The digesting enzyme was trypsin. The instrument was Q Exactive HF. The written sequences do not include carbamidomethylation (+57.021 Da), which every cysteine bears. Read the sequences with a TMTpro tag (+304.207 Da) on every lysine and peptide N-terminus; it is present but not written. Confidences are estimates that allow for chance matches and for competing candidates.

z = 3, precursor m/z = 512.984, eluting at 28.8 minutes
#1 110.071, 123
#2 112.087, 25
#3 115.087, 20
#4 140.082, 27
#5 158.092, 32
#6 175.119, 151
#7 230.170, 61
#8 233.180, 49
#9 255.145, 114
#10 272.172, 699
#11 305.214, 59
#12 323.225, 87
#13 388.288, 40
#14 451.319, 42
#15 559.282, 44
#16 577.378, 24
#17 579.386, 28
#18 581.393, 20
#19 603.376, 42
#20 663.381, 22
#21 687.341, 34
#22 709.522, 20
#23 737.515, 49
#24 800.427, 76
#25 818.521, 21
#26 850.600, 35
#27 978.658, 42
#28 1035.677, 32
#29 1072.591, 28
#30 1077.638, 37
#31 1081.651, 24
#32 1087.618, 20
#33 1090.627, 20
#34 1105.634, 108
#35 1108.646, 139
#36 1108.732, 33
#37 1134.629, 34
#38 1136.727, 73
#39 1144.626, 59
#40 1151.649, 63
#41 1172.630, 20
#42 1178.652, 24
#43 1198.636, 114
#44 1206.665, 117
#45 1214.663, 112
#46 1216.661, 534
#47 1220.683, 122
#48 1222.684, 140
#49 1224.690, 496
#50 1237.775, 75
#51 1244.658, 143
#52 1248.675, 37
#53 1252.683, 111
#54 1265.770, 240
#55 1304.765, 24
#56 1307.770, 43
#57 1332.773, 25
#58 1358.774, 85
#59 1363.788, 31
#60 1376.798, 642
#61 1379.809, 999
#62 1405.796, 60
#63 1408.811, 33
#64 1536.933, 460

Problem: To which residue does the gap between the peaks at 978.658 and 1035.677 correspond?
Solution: With a residue mass of 57.021, glycine (G) matches the gap of 57.019.

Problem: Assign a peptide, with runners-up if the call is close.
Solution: KLQGTEPR - 0.99

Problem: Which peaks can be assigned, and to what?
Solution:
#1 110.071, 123 none
#2 112.087, 25 immonium R-NH3
#3 115.087, 20 none
#4 140.082, 27 none
#5 158.092, 32 y(1)-NH3
#6 175.119, 151 y(1)
#7 230.170, 61 none
#8 233.180, 49 none
#9 255.145, 114 y(2)-NH3
#10 272.172, 699 y(2)
#11 305.214, 59 intact tag
#12 323.225, 87 none
#13 388.288, 40 none
#14 451.319, 42 none
#15 559.282, 44 y(5)
#16 577.378, 24 none
#17 579.386, 28 none
#18 581.393, 20 none
#19 603.376, 42 none
#20 663.381, 22 none
#21 687.341, 34 y(6)
#22 709.522, 20 a(1)
#23 737.515, 49 b(1)
#24 800.427, 76 y(7)
#25 818.521, 21 none
#26 850.600, 35 b(2)
#27 978.658, 42 b(3)
#28 1035.677, 32 b(4)
#29 1072.591, 28 none
#30 1077.638, 37 none
#31 1081.651, 24 none
#32 1087.618, 20 none
#33 1090.627, 20 none
#34 1105.634, 108 none
#35 1108.646, 139 none
#36 1108.732, 33 a(5)
#37 1134.629, 34 none
#38 1136.727, 73 b(5)
#39 1144.626, 59 none
#40 1151.649, 63 none
#41 1172.630, 20 none
#42 1178.652, 24 none
#43 1198.636, 114 none
#44 1206.665, 117 none
#45 1214.663, 112 none
#46 1216.661, 534 none
#47 1220.683, 122 none
#48 1222.684, 140 none
#49 1224.690, 496 none
#50 1237.775, 75 a(6)
#51 1244.658, 143 none
#52 1248.675, 37 none
#53 1252.683, 111 none
#54 1265.770, 240 b(6)
#55 1304.765, 24 none
#56 1307.770, 43 none
#57 1332.773, 25 none
#58 1358.774, 85 none
#59 1363.788, 31 none
#60 1376.798, 642 none
#61 1379.809, 999 none
#62 1405.796, 60 none
#63 1408.811, 33 none
#64 1536.933, 460 precursor

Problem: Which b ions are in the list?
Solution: b1, b2, b3, b4, b5 and b6.

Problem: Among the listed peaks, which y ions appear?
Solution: y1, y2, y5, y6 and y7.